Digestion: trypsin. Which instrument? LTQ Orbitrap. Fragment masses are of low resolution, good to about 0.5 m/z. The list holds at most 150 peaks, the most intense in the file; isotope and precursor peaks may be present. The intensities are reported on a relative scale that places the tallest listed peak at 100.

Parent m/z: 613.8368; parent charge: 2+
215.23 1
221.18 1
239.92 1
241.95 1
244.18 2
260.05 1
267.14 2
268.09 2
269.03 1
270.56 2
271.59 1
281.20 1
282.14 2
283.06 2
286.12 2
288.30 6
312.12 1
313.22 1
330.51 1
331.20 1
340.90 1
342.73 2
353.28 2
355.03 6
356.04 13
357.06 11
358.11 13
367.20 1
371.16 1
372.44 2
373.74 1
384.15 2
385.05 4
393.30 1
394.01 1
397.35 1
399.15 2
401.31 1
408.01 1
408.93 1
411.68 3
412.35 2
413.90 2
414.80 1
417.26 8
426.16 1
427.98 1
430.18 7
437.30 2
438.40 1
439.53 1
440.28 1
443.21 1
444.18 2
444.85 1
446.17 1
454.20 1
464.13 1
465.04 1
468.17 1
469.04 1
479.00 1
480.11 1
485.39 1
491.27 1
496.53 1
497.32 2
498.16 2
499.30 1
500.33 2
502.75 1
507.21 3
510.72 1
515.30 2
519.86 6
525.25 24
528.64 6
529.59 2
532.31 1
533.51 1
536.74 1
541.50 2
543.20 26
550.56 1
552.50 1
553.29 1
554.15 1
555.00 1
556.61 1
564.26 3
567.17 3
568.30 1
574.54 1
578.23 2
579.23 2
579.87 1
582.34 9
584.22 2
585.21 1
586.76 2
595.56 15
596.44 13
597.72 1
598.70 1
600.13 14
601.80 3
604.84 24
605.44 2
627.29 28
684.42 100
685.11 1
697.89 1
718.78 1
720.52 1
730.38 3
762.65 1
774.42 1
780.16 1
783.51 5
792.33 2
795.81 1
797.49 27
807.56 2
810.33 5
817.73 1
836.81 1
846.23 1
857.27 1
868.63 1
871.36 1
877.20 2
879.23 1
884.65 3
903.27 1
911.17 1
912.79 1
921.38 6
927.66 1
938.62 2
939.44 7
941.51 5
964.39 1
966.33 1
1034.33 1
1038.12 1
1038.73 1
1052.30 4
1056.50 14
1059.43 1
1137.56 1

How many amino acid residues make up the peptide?
12 residues long.

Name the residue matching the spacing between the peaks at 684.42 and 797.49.
Spacing 113.07 -> leucine or isoleucine (L/I), residue mass 113.08.

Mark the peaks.
- 268.09: b3-18
- 288.30: y2
- 342.73: y6^2
- 417.26: y3
- 430.18: b5
- 515.30: a6
- 525.25: b6-18
- 543.20: b6
- 564.26: y11^2
- 582.34: b7-18
- 600.13: b7
- 604.84: precursor-18^2
- 627.29: y5
- 684.42: y6
- 792.33: b9-18
- 797.49: y7
- 810.33: b9
- 921.38: b10-18
- 939.44: b10
- 941.51: y9
- 1056.50: y10

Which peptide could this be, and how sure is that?
VADGSIGPLEIR (prob. 0.99)

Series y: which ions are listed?
y2, y3, y5, y6, y7, y9, y10 and y11.